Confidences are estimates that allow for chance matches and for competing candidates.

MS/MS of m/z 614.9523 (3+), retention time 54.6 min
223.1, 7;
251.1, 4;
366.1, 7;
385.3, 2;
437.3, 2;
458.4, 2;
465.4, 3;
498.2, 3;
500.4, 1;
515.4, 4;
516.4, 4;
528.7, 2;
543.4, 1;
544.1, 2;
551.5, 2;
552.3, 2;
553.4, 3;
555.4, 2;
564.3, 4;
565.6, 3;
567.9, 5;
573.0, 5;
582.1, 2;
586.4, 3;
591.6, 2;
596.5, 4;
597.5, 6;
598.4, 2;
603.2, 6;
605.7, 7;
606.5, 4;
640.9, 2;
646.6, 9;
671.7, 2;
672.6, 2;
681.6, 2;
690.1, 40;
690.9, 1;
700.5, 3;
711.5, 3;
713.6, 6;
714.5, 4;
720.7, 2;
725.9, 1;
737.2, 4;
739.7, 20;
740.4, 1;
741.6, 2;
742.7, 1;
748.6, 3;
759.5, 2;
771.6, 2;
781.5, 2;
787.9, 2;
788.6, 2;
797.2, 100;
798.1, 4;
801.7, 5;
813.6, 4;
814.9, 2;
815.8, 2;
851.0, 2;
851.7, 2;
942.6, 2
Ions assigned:
573.0 y10++
646.6 y11++
690.1 y12++
739.7 y13++
797.2 y14++
251.1 b2
366.1 b3
552.3 b5
223.1 a2
Hits:
- SYDVSFIN(deam)FNGTNAHR [possible]
- SYDVSFINFN(deam)GTNAHR [unlikely]
- SYDVSFINFNGTN(deam)AHR [unlikely]
Precursor neutral mass: 1841.835 Da

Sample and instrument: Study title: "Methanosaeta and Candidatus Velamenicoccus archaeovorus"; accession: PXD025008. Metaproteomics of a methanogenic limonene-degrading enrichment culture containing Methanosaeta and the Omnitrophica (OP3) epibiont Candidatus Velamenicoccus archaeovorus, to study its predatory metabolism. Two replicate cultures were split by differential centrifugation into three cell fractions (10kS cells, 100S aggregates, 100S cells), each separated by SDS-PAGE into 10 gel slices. Conditions of this sample: run type: fraction series; organism: Methanosaeta and Candidatus Velamenicoccus archaeovorus (enrichment culture); material: cells; medium: methanogenic medium with limonene as carbon source; fraction: gel slice 10. Enzyme: trypsin. MS2 spectra: CID, acquired on LTQ Orbitrap Velos. MS2 resolution: low (0.5 m/z tolerance).